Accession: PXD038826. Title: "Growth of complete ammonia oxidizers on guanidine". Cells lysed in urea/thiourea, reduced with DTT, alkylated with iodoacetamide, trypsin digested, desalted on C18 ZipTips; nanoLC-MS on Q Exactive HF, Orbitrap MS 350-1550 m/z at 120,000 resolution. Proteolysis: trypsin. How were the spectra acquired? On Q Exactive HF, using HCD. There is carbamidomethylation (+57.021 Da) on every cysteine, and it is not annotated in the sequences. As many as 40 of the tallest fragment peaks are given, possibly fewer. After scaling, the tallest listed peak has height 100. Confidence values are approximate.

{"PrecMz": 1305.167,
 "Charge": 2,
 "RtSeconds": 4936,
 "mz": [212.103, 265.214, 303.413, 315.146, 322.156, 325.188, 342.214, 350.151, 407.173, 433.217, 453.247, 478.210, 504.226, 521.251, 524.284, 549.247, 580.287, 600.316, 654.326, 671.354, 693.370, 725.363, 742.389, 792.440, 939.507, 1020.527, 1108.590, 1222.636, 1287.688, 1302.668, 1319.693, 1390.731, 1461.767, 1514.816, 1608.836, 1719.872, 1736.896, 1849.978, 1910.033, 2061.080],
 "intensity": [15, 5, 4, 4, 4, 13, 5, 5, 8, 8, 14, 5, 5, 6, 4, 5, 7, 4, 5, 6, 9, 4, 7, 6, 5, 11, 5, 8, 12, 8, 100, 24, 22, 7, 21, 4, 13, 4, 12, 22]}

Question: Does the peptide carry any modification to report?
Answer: Modifications to report: none.

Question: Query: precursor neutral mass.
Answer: Result 2608.319 Da; calc: (m/z − 1.00728) × 2.

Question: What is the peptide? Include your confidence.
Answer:
1) YWGAAPNLQFAAPPWFVLFSNGR (confidence 0.99)

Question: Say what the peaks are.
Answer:
internal PN 212.103
internal WGA 315.146
a2 322.156
internal PNL 325.188
b2 350.151
b3 407.173
y4 433.217
internal PNLQ 453.247
b4 478.210
a5 521.251
b5 549.247
y5 580.287
internal PNLQF 600.316
internal PNLQFA 671.354
y6 693.370
y7 792.440
y8 939.507
y10 1222.636
y11-NH3 1302.668
y11 1319.693
y12 1390.731
y13 1461.767
y14 1608.836
y15-NH3 1719.872
y15 1736.896
y16 1849.978
y18 2061.080

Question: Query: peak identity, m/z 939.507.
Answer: The annotation at m/z 939.507 is y8, which stands for the last 8 residues (FVLFSNGR), charge 1+.

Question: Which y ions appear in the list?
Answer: y4, y5, y6, y7, y8, y10, y11, y12, y13, y14, y15, y16 and y18.

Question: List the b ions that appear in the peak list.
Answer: b2, b3, b4 and b5.